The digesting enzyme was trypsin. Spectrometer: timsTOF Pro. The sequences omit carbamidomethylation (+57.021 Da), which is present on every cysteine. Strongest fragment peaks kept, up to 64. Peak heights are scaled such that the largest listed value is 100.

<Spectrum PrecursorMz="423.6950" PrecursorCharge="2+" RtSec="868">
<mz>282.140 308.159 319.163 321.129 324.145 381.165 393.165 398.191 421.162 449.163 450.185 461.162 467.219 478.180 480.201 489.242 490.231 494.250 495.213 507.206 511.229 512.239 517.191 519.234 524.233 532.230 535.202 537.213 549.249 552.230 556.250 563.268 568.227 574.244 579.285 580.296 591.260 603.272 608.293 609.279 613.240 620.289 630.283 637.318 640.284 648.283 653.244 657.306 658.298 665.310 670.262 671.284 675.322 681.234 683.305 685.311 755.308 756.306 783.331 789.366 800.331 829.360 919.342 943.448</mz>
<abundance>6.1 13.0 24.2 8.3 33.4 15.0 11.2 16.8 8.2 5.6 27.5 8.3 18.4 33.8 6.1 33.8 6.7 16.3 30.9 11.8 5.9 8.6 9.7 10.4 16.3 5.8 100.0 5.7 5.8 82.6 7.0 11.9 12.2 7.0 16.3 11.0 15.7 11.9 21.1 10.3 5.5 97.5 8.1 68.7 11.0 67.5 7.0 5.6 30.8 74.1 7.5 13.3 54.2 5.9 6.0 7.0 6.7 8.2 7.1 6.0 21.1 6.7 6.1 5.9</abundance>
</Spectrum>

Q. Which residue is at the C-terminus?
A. Tyrosine (Y)

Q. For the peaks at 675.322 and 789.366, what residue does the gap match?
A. The spacing of 114.044 matches asparagine (N), whose residue mass is 114.043.

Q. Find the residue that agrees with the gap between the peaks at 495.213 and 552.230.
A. With a residue mass of 57.021, glycine (G) matches the gap of 57.017.

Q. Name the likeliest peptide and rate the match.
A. GNWHGLY
How sure: near certain, 99%

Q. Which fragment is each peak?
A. 381.17 = int WHG, 478.18 = b4-NH3, 489.24 = y4, 494.25 = int WHGL, 495.21 = b4, 524.23 = a5, 535.20 = b5-NH3, 552.23 = b5, 637.32 = a6, 648.28 = b6-NH3, 665.31 = b6, 675.32 = y5, 789.37 = y6

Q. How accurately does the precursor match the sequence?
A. Calculated m/z: 423.6983; error: -7.8 ppm.

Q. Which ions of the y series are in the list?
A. y4, y5 and y6.